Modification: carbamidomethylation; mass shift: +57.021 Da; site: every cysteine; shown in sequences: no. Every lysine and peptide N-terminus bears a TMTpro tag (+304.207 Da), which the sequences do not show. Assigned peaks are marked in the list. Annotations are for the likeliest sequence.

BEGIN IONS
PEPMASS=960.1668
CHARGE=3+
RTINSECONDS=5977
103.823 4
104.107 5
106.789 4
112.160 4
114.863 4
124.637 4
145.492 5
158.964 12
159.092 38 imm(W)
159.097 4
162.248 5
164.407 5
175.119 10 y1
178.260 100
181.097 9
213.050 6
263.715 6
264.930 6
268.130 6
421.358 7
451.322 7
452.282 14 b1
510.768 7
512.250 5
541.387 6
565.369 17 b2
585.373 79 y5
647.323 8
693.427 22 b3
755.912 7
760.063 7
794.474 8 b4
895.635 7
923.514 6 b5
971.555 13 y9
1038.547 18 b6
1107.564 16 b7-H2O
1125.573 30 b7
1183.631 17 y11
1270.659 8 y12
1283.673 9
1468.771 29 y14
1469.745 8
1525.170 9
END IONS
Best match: FLQTEDSWVPTSPDTGLDPLTVR
Probability: 0.99
Mods: only the fixed ones | Chemical formula: C123[13C]7H201N29[15N]2O42 | Theoretical neutral mass: 2877.4721 Da | Precursor mass error: +2.2 ppm | Bonds covered: 13 of 22 | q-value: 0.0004 | Source protein: Ribonuclease P protein subunit p25-like protein (Rpp25l, Q99JH1) | Position in protein: 89-111 | Precursor neutral mass: 2877.479 Da

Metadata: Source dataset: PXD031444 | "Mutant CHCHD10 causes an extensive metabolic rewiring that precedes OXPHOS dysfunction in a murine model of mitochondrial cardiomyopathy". The sample is from Mus musculus. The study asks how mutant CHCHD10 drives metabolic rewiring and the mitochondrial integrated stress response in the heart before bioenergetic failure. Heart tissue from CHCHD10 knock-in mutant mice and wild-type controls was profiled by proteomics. Sample conditions: material: heart. Digestion of the proteins employed trypsin. Data were collected with HCD fragmentation on Orbitrap Fusion Lumos.